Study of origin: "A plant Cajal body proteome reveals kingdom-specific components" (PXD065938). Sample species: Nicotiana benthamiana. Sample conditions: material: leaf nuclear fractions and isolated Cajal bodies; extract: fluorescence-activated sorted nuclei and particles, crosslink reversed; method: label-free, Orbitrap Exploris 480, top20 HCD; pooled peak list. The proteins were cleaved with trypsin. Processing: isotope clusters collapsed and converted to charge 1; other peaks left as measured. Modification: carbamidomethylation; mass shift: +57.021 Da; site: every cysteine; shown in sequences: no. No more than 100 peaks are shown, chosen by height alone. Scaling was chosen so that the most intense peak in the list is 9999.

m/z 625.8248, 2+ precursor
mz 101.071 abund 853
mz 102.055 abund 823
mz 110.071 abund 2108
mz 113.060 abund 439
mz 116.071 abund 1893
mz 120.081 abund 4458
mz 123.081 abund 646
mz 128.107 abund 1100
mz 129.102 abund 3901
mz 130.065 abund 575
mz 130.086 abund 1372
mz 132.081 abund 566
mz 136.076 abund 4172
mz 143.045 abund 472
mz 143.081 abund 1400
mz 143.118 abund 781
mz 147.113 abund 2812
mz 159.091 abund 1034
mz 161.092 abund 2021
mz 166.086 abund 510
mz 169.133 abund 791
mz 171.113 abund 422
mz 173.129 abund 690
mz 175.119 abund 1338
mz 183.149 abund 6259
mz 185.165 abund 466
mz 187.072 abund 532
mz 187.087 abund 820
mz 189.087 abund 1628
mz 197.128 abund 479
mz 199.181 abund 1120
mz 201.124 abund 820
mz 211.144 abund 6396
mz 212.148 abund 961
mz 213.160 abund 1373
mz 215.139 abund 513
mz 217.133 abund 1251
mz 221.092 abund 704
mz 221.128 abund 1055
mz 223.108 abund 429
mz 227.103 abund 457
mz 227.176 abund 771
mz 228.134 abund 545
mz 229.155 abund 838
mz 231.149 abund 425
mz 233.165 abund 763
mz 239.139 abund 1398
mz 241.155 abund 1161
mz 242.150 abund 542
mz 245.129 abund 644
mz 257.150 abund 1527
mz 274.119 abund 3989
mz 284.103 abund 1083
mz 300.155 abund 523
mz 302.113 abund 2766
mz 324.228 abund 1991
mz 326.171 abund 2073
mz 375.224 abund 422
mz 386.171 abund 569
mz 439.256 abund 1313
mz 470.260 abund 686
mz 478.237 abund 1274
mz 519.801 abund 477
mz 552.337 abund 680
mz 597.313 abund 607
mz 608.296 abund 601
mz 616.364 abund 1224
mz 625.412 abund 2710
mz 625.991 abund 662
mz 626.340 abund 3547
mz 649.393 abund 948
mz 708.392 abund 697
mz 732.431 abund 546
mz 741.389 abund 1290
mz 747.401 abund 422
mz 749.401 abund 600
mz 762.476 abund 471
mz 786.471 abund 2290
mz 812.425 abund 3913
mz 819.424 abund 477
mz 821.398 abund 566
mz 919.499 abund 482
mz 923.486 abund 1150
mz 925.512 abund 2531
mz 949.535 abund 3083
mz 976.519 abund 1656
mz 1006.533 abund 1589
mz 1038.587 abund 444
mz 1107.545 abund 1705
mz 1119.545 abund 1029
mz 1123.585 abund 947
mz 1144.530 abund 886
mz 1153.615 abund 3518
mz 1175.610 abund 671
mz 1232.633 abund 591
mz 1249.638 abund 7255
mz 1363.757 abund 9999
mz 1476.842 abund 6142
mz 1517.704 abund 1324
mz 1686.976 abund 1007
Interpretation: DWYGILQIDK
Assignment confidence: near certain
Molecular formula: C59H87N13O17; Observed mass: 1249.635 Da
Assigned peaks: 136.076 Imm-Y, 274.119 a2, 129.102 y1-H2O, 949.535 y8, 147.113 y1, 302.113 b2, 786.471 y7, 130.086 y1-NH3, 616.364 y5, 284.103 b2-H2O, 159.091 Imm-W, 101.071 Imm-Q, 375.224 y3